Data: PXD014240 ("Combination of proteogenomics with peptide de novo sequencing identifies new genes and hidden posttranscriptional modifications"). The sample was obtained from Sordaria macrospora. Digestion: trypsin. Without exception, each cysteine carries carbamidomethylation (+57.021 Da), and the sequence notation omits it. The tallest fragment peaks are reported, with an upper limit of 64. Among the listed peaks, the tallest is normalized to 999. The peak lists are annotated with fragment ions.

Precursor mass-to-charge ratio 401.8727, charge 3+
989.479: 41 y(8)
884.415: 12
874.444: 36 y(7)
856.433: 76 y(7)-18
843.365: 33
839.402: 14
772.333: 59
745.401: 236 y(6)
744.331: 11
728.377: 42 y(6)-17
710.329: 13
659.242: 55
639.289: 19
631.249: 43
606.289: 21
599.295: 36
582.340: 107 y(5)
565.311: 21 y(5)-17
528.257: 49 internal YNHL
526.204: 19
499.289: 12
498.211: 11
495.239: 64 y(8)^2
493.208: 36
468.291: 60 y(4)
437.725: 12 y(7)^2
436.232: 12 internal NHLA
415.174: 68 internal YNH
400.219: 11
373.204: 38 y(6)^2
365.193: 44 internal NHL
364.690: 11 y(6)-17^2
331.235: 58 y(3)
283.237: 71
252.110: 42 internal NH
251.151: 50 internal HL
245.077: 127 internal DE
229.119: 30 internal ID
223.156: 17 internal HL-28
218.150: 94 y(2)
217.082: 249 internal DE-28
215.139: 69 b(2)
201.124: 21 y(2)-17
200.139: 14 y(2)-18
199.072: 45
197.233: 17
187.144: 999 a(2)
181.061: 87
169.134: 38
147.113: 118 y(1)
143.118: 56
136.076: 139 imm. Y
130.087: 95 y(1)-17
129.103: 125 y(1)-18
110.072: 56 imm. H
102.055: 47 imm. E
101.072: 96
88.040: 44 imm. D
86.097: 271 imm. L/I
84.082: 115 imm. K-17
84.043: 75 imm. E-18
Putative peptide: TIDEYNHLAK (prob. 99%)
Elemental formula: C53H82N14O18; Bonds covered: 8 of 9; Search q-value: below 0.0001; Protein: Protein transport protein BOS1 (SMACR_05632, A0A8S8ZN08); Residues: 52-61; Species: Sordaria macrospora; Precursor neutral mass: 1202.596 Da